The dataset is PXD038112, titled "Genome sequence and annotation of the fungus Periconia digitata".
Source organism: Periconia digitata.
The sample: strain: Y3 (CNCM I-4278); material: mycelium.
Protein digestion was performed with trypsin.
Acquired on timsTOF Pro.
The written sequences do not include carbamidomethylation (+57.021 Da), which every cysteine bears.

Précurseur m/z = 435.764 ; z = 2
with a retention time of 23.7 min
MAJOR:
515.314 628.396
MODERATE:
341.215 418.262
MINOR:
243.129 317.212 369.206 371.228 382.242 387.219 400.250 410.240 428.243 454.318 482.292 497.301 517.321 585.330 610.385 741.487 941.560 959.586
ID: EIIPTGLK, probability 0.99
Mods: none
Elemental formula: C40H71N9O12
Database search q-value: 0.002
Source protein: Oxidoreductase (PDIGIT_LOCUS6066, A0A9W4UE26)
Species: Periconia digitata
What each peak is:
b2	243.13
y3	317.21
y4-H2O	400.25
y4	418.26
y5-H2O	497.30
y5	515.31
y6-H2O	610.39
y6	628.40
y7	741.49